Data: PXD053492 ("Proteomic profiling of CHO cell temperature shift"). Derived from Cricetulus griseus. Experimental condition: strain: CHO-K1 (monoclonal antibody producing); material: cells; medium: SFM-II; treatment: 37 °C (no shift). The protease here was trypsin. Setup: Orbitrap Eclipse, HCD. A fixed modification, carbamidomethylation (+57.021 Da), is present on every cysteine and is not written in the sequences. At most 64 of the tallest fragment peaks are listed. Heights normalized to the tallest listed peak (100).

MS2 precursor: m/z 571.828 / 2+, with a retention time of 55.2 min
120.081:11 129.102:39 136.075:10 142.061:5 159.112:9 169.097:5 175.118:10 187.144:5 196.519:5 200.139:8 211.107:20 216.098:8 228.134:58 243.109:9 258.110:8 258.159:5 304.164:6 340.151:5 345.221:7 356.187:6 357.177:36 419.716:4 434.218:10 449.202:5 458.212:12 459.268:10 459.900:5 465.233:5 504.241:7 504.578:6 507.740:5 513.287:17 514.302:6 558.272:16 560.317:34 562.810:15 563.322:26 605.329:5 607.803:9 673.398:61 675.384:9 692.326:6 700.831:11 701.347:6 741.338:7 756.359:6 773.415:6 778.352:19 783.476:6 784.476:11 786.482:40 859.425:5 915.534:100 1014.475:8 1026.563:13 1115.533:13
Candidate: VQEIITNAVR
Certainty: 99%
PTMs: none
Formula: C49H87N15O16
Backbone bonds with an ion: 7 of 9
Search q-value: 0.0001
Protein match: Ribonucleoside-diphosphate reductase subunit M2 (Rrm2, G3I2K8)
Position in protein: 290-299
Protein's organism: Cricetulus griseus
Measured neutral mass: 1141.641 Da
Order not shown by the fragments: V1-Q2, A8-V9
Peaks accounted for:
175.118 → y1
200.139 → a2
211.107 → b2-NH3
216.098 → int TN
228.134 → b2
258.110 → int QE
340.151 → b3-NH3
345.221 → y3
357.177 → b3
459.268 → y4
513.287 → y9-H2O^2
560.317 → y5
563.322 → p-NH3^2
673.398 → y6
786.482 → y7
915.534 → y8
1026.563 → y9-NH3
Further peaks fit a co-eluting peptide: VSQWVTVHTQDVCR, charge 3, m/z 572.28; its peaks: y3 434.218, y6 778.352, y8 1014.475, y9 1115.533